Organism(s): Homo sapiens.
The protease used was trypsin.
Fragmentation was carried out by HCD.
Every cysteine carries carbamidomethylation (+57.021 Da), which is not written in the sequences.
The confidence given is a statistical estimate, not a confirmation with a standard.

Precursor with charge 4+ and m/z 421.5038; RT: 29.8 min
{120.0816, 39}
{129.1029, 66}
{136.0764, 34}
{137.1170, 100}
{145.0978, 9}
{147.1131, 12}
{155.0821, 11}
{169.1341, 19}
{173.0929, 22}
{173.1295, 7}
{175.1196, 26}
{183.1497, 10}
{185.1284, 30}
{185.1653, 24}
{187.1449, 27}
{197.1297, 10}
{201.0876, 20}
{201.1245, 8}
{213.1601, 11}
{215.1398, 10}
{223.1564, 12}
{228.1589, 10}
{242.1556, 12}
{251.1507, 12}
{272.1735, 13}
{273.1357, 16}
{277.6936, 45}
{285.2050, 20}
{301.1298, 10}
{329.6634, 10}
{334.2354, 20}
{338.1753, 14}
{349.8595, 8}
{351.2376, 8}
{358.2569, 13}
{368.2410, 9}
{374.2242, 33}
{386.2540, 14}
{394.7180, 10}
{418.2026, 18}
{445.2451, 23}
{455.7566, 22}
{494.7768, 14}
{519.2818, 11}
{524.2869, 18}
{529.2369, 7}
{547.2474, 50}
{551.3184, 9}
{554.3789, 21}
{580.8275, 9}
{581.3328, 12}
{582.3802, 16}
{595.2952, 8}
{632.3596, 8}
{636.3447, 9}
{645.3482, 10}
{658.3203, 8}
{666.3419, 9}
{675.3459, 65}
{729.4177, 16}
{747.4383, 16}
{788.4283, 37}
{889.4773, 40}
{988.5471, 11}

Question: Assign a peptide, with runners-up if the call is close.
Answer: RKTPVIVTLKENER, probability 0.99

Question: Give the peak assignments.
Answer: y5 at 675.3459 | y4 at 547.2474 | y7 at 889.4773 | y6 at 788.4283 | y1 at 175.1196 | y7(2+) at 445.2451 | a5 at 554.3789 | b2 at 285.2050 | y3 at 418.2026 | b5 at 582.3802 | y5(2+) at 338.1753 | y8(2+) at 494.7768 | b3 at 386.2540 | a3 at 358.2569 | b4(2+) at 242.1556 | y8 at 988.5471 | y5-NH3(2+) at 329.6634 | y6(2+) at 394.7180 | b3-H2O at 368.2410 | y9(2+) at 551.3184 | y5-NH3 at 658.3203 | y4-H2O at 529.2369

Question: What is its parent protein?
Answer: Hypoxia up-regulated protein 1 (HYOU1, Q9Y4L1), residues 66 to 79.

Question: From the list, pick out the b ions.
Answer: b2, b3, b4 and b5.

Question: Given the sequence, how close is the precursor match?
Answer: The calculated m/z comes out at 421.5033, for an error of +1.3 ppm.

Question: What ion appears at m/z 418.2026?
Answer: The ion observed at m/z 418.2026 is y3. It represents the last 3 residues (NER), charge 1+.